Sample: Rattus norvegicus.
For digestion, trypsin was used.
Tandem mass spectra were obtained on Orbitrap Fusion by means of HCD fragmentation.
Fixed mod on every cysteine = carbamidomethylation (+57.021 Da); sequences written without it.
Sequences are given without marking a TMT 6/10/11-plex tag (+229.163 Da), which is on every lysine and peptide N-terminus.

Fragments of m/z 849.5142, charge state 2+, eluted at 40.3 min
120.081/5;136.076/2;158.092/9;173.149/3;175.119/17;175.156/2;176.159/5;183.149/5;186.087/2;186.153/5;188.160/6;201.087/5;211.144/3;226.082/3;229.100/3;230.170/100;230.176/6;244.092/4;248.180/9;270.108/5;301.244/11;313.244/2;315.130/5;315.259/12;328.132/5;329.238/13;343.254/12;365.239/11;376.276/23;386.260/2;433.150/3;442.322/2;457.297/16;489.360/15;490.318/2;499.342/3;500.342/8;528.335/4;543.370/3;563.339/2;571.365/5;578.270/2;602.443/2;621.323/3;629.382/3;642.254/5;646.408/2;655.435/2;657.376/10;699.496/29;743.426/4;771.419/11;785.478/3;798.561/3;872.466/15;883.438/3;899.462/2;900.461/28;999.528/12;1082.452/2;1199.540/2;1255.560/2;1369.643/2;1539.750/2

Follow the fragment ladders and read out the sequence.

The precursor appears at m/z 849.5142 with charge 2+; its neutral mass is 1697.014 Da.

y ladder from the C-terminus, baseline water + proton = 19.018:
y1 376.276: +357.258 = K(+229.16)
y2 489.360: +113.084 = L/I
y3 602.443: +113.083 = L/I
y4 699.496: +97.053 = P
y5 798.561: +99.065 = V
From: last y ion; to: whole peptide (MH+); difference: 899.46 = a gap that this step does not resolve

In the b series, reading runs from the N-terminus and begins at a proton (1.007):
b1 343.254: +342.247 = L/I with the terminal +229.16
b2 457.297: +114.043 = N
b3 528.335: +71.038 = A
b4 657.376: +129.041 = E
b5 771.419: +114.043 = N
b6 900.461: +129.042 = E
b7 999.528: +99.067 = V

Peptide matched to the spectrum: INAENEVPILK, computed mass 1697.013 Da. Note that the steps do not separate L from I.

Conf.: 0.99
Assignments: 376.276 -> y1+ | 489.360 -> y2+ | 602.443 -> y3+ | 699.496 -> y4+ | 798.561 -> y5+ | 343.254 -> b1+ | 457.297 -> b2+ | 528.335 -> b3+ | 657.376 -> b4+ | 771.419 -> b5+ | 900.461 -> b6+ | 999.528 -> b7+ | 883.438 -> b6-NH3+ | 315.259 -> a1+ | 500.342 -> a3+ | 629.382 -> a4+ | 743.426 -> a5+ | 872.466 -> a6+ | 315.130 -> internal NAE | 230.170 -> tag ion